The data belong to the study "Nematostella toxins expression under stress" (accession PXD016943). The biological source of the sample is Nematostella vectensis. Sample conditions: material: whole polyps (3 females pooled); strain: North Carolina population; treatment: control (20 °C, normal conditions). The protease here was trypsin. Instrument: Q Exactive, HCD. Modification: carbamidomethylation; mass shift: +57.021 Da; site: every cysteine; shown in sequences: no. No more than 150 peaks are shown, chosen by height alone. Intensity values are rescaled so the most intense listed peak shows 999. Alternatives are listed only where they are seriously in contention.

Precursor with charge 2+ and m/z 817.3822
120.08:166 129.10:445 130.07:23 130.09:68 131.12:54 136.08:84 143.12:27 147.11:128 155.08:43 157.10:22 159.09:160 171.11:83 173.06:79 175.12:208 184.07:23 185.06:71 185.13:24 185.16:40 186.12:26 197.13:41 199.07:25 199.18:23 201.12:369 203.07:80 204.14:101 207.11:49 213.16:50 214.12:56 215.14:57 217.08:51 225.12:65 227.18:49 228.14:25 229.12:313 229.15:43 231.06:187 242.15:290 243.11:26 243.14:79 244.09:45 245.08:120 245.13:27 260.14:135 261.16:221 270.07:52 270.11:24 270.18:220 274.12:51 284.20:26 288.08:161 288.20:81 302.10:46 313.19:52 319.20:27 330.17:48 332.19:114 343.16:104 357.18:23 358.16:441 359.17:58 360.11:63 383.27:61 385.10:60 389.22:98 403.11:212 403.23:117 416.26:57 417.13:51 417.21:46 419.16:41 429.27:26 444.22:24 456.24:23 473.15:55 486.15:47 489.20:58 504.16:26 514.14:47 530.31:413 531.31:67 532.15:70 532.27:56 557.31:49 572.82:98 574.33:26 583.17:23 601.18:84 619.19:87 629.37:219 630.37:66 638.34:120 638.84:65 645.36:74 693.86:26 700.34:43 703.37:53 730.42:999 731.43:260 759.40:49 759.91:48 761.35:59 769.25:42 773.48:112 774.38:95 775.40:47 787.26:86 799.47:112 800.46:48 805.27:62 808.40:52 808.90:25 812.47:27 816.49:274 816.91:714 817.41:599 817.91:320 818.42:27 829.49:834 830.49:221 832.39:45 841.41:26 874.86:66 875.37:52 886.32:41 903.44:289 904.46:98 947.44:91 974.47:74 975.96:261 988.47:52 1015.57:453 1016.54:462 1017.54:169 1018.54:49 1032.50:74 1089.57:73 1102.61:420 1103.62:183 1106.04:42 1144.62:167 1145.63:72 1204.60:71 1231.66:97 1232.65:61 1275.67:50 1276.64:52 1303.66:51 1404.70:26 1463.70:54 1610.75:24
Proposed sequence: DDGDESWVTVNQLR - confident
PTMs: none
Calculated mass: 1632.7380 Da
Matched intensity: 33%
Backbone bonds with an ion: 12 of 13
Observed mass: 1632.750 Da
Peptide ends: one end was not made by the enzyme
Order taken from the database: none
Matched peaks:
730.42 y6
829.49 y7
1015.57 y8
1102.61 y9
530.31 y4
731.43 y6+i
830.49 y7+i
629.37 y5
403.11 b4
175.12 y1
231.06 b2
288.08 b3
159.09 W immonium
1231.66 y10
619.19 b6
787.26 b7-18
288.20 y2
203.07 a2
532.15 b5
531.31 y4+i
805.27 b7
385.10 b4-18
416.26 y3
270.07 b3-18
417.13 int. DGDE
514.14 b5-18
302.10 int. GDE
886.32 b8-18
812.47 y7-17
504.16 a5